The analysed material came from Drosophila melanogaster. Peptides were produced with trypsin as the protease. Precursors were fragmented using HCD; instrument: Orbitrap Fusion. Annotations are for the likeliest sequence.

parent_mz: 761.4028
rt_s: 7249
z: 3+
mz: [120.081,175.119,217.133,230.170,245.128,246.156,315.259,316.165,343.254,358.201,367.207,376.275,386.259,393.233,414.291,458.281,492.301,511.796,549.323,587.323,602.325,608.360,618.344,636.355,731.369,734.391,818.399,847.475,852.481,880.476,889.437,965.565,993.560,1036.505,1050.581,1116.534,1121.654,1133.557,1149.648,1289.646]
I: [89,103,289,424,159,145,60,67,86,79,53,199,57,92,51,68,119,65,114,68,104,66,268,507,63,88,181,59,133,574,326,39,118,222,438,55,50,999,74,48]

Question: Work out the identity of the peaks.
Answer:
175.119: y_1
246.156: y_2
602.325: y_5
731.369: y_6
818.399: y_7
889.437: y_8
1036.505: y_9
1133.557: y_10
1289.646: y_12
393.233: b_1
492.301: b_2
549.323: b_3
636.355: b_4
880.476: b_6
993.560: b_7
1050.581: b_8
1149.648: b_9
1116.534: y_10-NH3
618.344: b_4-H2O
608.360: a_4
852.481: a_6
965.565: a_7
1121.654: a_9
217.133: internal PF-CO
245.128: internal PF
316.165: internal PFA
120.081: immonium F
230.170: cleaved tag

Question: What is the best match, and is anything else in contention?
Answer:
1. [+229.1629]-YVGSPFLGVPFASENLEAR, 0.99